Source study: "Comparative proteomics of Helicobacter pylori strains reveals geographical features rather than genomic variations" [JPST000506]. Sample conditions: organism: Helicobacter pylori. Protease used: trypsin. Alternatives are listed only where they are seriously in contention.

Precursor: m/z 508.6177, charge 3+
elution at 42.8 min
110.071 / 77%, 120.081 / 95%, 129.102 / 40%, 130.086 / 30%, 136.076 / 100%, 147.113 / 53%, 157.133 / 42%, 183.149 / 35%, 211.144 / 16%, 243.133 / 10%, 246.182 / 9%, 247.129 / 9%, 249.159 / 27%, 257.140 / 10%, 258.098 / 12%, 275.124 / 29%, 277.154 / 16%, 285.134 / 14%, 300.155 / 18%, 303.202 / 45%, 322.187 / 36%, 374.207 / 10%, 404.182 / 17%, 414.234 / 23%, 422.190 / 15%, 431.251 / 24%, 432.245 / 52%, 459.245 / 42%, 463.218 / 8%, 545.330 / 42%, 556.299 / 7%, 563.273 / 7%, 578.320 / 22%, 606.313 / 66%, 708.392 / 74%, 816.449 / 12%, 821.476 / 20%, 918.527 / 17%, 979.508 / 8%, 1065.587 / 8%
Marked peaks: 110.07: imm. H, 120.08: imm. F, 129.10: y1-H2O, 130.09: y1-NH3, 136.08: imm. Y, 147.11: y1, 157.13: a2, 183.15: internal PL-CO, 211.14: internal PL, 243.13: internal IE, 246.18: y2, 247.13: internal HH-CO, 249.16: internal LY-CO, 257.14: internal HF-CO, 275.12: internal HH, 277.15: internal LY, 285.13: internal HF, 300.16: internal IEG, 303.20: y3, 322.19: b3, 374.21: internal PLY, 414.23: y4-H2O, 422.19: internal HHF, 431.25: a4, 432.25: y4, 459.25: b4, 463.22: internal YIEG, 545.33: y5, 578.32: a5, 606.31: b5, 708.39: y6, 816.45: b7, 821.48: y7, 918.53: y8, 979.51: b8, 1065.59: y9
Proposed sequence: ALHHFPLYIEGVK
Conf.: almost certain
Other possibilities: none in contention
PTMs: none
Molecular formula: C74H110N18O17
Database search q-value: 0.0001
Species: Helicobacter pylori
Order taken from the database: A1-H3